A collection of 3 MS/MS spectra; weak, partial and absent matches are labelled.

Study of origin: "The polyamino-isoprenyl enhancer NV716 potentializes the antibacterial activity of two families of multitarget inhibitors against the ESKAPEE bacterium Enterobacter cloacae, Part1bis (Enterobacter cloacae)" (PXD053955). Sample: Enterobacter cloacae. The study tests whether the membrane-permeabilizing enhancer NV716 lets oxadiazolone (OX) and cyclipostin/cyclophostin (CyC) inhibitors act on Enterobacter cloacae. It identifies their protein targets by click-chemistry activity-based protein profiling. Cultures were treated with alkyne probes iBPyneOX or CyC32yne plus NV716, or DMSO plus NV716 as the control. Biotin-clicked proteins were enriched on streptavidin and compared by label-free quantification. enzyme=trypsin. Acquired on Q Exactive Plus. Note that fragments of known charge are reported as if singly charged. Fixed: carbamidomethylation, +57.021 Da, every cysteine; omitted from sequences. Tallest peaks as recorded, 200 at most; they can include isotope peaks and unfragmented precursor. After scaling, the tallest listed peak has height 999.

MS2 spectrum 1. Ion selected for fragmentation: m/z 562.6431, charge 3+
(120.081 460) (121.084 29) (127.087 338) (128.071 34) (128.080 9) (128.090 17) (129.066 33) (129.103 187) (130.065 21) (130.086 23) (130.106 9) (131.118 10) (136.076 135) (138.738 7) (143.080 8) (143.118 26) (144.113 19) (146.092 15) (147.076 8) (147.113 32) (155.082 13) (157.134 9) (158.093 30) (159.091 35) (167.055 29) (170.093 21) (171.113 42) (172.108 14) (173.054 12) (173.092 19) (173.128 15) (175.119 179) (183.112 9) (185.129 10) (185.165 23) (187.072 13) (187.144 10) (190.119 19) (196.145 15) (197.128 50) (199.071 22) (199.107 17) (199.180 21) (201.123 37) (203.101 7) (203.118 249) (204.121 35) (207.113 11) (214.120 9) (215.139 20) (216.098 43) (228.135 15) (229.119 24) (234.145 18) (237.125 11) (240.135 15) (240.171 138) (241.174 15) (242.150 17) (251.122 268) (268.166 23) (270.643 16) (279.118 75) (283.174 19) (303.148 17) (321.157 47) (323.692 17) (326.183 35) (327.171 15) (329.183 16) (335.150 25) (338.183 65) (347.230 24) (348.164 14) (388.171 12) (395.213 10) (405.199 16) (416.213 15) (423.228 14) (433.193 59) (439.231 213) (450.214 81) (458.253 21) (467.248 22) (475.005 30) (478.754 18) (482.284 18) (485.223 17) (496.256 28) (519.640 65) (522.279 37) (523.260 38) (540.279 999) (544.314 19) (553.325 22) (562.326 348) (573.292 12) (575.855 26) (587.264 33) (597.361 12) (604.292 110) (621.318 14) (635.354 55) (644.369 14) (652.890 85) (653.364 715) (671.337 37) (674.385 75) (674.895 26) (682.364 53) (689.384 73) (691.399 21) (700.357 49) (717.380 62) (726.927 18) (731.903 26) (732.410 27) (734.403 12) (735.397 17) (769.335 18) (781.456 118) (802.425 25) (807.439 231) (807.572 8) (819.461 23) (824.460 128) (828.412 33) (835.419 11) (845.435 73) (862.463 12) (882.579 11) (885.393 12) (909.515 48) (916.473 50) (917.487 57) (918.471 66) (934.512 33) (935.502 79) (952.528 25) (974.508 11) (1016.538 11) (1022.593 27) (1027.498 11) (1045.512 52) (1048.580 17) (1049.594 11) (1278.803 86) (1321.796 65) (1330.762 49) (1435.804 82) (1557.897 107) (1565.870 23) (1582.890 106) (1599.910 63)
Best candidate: not identified

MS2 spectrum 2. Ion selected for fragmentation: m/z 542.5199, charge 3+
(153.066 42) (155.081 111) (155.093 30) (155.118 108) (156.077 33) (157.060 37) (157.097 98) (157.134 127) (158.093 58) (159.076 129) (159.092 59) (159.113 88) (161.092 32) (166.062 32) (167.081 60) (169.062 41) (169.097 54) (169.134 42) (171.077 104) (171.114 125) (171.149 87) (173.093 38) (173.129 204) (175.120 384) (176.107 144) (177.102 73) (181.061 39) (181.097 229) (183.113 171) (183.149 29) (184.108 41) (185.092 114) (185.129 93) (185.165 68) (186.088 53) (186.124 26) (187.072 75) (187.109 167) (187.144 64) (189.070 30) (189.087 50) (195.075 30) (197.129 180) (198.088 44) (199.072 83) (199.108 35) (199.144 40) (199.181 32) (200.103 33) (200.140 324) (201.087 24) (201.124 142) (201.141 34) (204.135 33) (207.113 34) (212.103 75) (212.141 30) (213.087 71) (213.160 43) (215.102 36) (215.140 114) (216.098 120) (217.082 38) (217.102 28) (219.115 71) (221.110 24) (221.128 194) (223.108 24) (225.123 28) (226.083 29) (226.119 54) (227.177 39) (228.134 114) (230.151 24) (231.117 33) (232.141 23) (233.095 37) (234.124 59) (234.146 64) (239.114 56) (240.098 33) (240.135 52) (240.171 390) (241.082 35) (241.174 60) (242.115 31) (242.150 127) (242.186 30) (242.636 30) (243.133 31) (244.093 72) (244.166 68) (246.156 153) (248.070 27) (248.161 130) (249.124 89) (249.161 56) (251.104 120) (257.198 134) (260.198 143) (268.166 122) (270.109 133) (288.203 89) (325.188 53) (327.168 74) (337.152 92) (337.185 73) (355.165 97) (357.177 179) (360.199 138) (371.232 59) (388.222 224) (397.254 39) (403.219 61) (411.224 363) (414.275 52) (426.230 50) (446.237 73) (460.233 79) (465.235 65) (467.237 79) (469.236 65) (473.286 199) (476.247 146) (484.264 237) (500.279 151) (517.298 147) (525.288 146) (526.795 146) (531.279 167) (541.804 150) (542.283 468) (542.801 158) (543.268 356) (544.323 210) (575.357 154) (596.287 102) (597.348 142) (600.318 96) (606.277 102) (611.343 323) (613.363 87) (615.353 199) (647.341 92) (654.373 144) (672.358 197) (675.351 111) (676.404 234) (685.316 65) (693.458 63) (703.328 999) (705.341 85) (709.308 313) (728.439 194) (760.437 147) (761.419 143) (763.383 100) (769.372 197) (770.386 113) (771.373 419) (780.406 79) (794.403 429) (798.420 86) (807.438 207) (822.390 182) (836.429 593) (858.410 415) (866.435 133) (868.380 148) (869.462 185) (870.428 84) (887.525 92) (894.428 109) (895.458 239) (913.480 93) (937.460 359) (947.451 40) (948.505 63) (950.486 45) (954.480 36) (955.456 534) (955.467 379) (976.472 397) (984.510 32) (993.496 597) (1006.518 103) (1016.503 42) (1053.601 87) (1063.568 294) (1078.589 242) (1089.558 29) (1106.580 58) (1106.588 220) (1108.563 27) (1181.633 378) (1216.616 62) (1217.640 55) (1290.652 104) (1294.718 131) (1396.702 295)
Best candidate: no confident match

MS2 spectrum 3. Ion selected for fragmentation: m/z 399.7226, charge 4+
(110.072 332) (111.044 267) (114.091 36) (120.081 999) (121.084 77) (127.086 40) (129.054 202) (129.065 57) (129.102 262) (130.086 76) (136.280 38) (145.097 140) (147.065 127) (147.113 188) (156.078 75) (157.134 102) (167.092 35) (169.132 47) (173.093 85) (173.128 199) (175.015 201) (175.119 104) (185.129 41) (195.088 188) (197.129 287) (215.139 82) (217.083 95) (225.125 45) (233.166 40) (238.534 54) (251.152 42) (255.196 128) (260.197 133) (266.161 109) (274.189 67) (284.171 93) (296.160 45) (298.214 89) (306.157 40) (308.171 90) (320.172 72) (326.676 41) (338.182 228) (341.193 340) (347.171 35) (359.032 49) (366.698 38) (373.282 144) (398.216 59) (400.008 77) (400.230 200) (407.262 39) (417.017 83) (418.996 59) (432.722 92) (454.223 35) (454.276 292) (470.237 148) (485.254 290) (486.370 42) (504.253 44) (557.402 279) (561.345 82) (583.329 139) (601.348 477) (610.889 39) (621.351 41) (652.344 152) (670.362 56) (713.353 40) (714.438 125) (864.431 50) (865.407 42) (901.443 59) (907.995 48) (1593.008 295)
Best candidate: unknown